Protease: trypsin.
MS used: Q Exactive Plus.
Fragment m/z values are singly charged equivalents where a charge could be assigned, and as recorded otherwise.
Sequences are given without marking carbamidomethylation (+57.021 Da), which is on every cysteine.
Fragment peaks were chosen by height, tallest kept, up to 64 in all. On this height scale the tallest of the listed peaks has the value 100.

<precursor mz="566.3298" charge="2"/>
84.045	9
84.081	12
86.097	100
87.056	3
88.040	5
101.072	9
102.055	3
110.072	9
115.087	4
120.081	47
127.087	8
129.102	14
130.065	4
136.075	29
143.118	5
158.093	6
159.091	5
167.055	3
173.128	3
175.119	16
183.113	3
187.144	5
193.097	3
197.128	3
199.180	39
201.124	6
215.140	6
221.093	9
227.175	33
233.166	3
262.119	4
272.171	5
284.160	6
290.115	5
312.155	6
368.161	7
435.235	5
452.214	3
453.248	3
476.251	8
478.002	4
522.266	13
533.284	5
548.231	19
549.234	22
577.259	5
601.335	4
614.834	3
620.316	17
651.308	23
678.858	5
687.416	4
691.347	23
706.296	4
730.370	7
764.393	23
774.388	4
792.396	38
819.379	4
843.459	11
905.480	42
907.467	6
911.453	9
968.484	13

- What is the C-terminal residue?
  R (arginine).

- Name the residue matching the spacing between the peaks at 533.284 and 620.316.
  They sit 87.032 apart, and that matches serine (S) (residue mass 87.032).

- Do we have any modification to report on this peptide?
  Negative.

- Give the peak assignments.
  86.097 imm(L/I)
120.081 imm(F)
158.093 y1-NH3
175.119 y1
187.144 LT-CO internal
197.128 LT-H2O internal
199.180 a2
215.140 LT internal
227.175 b2
453.248 y9++
533.284 y5
620.316 y6
691.347 y7
774.388 y8-H2O
792.396 y8
905.480 y9

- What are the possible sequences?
    ILLTASGGPFR	99%